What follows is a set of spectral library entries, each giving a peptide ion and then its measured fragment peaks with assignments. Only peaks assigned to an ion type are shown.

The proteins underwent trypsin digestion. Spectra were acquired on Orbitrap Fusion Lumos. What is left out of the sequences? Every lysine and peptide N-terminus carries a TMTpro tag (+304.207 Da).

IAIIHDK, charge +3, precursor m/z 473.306
```text
110.071, 51 <imm(H)>
253.092, 6 <internal HD>
305.214, 19 <tag ion>
352.206, 34 <y3(2+)>
390.304, 13 <a1>
418.298, 33 <b1>
451.319, 46 <y1>
489.334, 100 <b2>
566.346, 72 <y2>
574.425, 14 <a3>
602.418, 97 <b3>
703.406, 42 <y3>
715.501, 35 <b4>
816.489, 7 <y4>
```
Certainty: 0.99

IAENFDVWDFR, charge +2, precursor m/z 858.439
```text
175.119, 10 <y1>
305.160, 7 <y2-17>
305.214, 10 <tag ion>
322.187, 100 <y2>
390.303, 12 <a1>
418.298, 21 <b1>
420.187, 3 <y3-17>
437.214, 4 <y3>
489.335, 8 <b2>
606.265, 3 <y4-17>
618.378, 7 <b3>
623.292, 4 <y4>
722.361, 31 <y5>
732.420, 7 <b4>
837.391, 3 <y6>
994.515, 15 <b6>
995.521, 16 <b6 13C>
1093.584, 6 <b7>
1094.587, 6 <b7 13C>
1098.496, 4 <y8>
1298.580, 5 <y10>
1394.688, 4 <b9>
```
Certainty: 0.99

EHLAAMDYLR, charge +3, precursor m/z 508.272
```text
110.071, 57 <imm(H)>
271.177, 13 <y2-17>
286.161, 56 <b2(2+)>
305.214, 46 <tag ion>
342.702, 17 <b3(2+)>
378.221, 22 <b4(2+)>
406.260, 14 <a1>
434.256, 100 <b1>
451.263, 36 <y3>
543.320, 18 <a2>
571.315, 82 <b2>
697.332, 21 <y5>
768.371, 44 <y6>
839.405, 77 <y7>
952.489, 12 <y8>
```
Certainty: 0.99

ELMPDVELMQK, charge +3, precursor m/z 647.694
```text
213.087, 21 <internal PD>
229.118, 4 <internal VE>
281.678, 5 <y2-17(2+)>
290.192, 2 <y2(2+)>
305.214, 6 <tag ion>
312.155, 12 <internal PDV>
355.712, 3 <y3(2+)>
434.257, 12 <b1>
441.197, 15 <internal PDVE>
451.319, 44 <y1>
519.347, 5 <a2>
547.341, 57 <b2>
561.367, 5 <y2-18>
562.350, 18 <y2-17>
579.378, 41 <y2>
650.387, 7 <a3>
678.381, 100 <b3>
710.418, 26 <y3>
823.505, 8 <y4>
890.460, 47 <b5>
989.528, 10 <b6>
1118.570, 21 <b7>
1231.656, 2 <b8>
```
Certainty: 0.99